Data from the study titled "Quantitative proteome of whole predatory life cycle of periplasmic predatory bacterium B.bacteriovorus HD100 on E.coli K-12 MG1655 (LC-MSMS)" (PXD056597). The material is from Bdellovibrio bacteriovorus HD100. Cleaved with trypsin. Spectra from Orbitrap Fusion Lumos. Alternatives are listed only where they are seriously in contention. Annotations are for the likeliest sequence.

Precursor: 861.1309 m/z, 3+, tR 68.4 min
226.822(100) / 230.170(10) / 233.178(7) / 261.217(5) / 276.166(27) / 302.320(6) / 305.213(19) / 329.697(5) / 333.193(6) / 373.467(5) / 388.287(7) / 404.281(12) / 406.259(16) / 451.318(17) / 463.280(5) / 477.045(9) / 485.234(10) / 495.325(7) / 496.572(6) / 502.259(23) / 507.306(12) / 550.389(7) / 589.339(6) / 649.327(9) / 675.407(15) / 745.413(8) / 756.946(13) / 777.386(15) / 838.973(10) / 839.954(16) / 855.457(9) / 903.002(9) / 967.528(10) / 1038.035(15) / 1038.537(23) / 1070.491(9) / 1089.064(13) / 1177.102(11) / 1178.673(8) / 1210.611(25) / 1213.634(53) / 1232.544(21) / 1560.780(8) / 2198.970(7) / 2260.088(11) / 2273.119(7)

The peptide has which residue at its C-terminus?
Arginine (R).

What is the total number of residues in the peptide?
The peptide is 16 residues long.

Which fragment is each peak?
276.166	y2
502.259	y4
649.327	y5
777.386	y6
1232.544	y9
1038.035	y14²⁺
406.259	b1
507.306	b2
756.946	b8²⁺
903.002	b10²⁺
485.234	y4-NH3
855.457	p-NH3³⁺
305.213	cleaved tag
1038.537	y14²⁺ 13C

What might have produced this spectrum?
- (+304.21)-TTPALK(+304.21)EYYEQFPETR [99%]

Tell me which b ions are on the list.
b1, b2, b8 and b10.

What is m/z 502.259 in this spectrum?
m/z 502.259 is due to y4, that is, the last 4 residues (PETR), charge 1+.

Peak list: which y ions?
y2, y4, y5, y6, y9 and y14.